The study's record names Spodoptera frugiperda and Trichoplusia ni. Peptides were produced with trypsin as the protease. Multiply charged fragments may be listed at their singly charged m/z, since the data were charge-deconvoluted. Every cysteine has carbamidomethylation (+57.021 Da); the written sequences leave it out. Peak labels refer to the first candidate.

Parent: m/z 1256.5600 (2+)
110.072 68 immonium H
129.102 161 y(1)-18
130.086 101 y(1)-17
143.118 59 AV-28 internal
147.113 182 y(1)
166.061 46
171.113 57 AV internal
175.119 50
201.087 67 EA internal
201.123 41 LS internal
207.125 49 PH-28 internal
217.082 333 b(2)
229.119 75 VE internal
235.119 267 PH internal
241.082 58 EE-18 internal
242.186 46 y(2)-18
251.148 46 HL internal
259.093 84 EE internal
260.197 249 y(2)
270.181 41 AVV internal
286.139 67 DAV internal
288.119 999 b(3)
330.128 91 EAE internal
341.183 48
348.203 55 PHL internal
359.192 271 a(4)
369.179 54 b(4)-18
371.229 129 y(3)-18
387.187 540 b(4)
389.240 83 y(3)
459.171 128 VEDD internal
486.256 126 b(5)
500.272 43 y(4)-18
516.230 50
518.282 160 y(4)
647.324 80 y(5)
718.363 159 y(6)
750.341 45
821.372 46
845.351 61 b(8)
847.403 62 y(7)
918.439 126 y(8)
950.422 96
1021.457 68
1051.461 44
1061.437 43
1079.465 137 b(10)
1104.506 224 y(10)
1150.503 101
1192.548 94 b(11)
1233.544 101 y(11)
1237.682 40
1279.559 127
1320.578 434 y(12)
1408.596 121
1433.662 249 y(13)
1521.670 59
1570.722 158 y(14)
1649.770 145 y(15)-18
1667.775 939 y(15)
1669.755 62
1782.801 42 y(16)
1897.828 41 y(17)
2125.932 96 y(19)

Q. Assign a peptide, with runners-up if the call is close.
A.
- TDAVVEDDPHLSEGEAEAEEELK (99%)

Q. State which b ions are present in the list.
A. b2, b3, b4, b5, b8, b10 and b11.

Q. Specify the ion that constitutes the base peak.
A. That peak, m/z 288.119, is b(3): the first 3 residues (TDA), charge 1+.